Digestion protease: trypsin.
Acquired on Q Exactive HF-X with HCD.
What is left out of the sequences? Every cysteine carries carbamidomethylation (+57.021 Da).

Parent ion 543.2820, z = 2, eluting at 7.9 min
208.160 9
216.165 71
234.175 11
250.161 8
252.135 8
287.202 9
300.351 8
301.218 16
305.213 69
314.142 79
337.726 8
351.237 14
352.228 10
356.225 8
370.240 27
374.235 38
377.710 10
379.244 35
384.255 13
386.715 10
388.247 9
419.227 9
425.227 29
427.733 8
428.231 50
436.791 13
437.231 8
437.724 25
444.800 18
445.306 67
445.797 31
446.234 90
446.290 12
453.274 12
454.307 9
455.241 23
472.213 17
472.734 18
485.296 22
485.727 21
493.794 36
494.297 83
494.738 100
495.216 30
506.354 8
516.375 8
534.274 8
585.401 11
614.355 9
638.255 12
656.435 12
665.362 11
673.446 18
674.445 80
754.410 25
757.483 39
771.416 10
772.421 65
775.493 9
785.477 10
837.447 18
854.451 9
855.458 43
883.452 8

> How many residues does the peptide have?
A total of 9 residues.

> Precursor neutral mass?
1084.549 Da. Working: subtract the proton mass 1.00728 from the m/z, then multiply by 2.

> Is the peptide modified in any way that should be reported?
Yes. Modification(s): a SILAC label on K1, phosphorylation on T2, a SILAC label on K5, phosphorylation on S6 and a SILAC label on K9.

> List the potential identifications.
K[Label:2H(4)]T[Phospho]PAK[Label:2H(4)]S[Phospho]PGK[Label:2H(4)]
Confidence: very strong, 99%

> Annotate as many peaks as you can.
y2	208.160
b2-H3PO4	216.165
y3-H2O	287.202
PAK[Label:2H(4)] internal	301.218
y3	305.213
b2	314.142
y7-H3PO4²⁺	337.726
y4-H3PO4	374.235
y7-H2O²⁺	377.710
b4-H3PO4	384.255
y7²⁺	386.715
b8-H3PO4²⁺	419.227
y8-H3PO4²⁺	428.231
y4	472.213
p-H3PO4²⁺	494.297
y5-H3PO4	506.354
b5-H3PO4	516.375
p-H2O²⁺	534.274
b5	614.355
y7-H3PO4	674.445
y7-H2O	754.410
y7	772.421
b8-H3PO4	837.447
y8-H3PO4	855.458

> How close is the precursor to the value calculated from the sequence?
The computed m/z is 543.2809; the error is therefore +2.0 ppm.

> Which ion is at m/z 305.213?
The signal at m/z 305.213 is annotated y3: the last 3 residues (PGK), charge 1+.